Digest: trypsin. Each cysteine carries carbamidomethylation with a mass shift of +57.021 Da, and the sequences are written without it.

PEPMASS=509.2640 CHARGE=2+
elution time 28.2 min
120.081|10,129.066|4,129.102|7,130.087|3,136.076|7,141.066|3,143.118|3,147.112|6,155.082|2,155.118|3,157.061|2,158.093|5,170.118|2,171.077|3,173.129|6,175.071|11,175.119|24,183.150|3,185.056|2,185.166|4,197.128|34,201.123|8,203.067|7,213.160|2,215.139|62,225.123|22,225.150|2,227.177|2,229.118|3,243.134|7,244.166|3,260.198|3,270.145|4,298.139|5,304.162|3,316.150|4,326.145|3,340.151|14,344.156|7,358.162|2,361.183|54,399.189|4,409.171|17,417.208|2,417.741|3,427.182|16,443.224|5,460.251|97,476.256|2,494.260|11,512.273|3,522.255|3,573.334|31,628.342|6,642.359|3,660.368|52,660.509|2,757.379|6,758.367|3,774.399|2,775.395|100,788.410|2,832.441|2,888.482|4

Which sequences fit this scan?
Q[Deamidated]LDSIVGER
Confidence in the match: 99%
Other candidates: n/a

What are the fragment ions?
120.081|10 unassigned,129.066|4 unassigned,129.102|7 unassigned,130.087|3 unassigned,136.076|7 unassigned,141.066|3 unassigned,143.118|3 unassigned,147.112|6 unassigned,155.082|2 unassigned,155.118|3 unassigned,157.061|2 unassigned,158.093|5 y1-NH3,170.118|2 unassigned,171.077|3 unassigned,173.129|6 internal SI-CO,175.071|11 internal DS-CO,175.119|24 y1,183.150|3 unassigned,185.056|2 internal DS-H2O,185.166|4 internal IV-CO,197.128|34 unassigned,201.123|8 internal SI,203.067|7 internal DS,213.160|2 internal IV,215.139|62 a2,225.123|22 b2-H2O,225.150|2 unassigned,227.177|2 unassigned,229.118|3 internal LD,243.134|7 b2,244.166|3 unassigned,260.198|3 unassigned,270.145|4 unassigned,298.139|5 internal LDS-H2O,304.162|3 y2,316.150|4 internal LDS,326.145|3 unassigned,340.151|14 b3-H2O,344.156|7 y3-NH3,358.162|2 b3,361.183|54 y3,399.189|4 unassigned,409.171|17 unassigned,417.208|2 unassigned,417.741|3 unassigned,427.182|16 b4-H2O,443.224|5 y4-NH3,460.251|97 y4,476.256|2 unassigned,494.260|11 unassigned,512.273|3 unassigned,522.255|3 unassigned,573.334|31 y5,628.342|6 unassigned,642.359|3 y6-H2O,660.368|52 y6,660.509|2 unassigned,757.379|6 y7-H2O,758.367|3 y7-NH3,774.399|2 unassigned,775.395|100 y7,788.410|2 unassigned,832.441|2 unassigned,888.482|4 y8

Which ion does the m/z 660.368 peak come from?
The signal at m/z 660.368 corresponds to y6, namely the last 6 residues (SIVGER), charge 1+.

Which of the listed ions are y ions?
y1, y2, y3, y4, y5, y6, y7 and y8.

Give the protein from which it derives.
Keratin, type II cytoskeletal 5 (KRT5, P13647), residues 229 to 237 (shared; other genes: 2).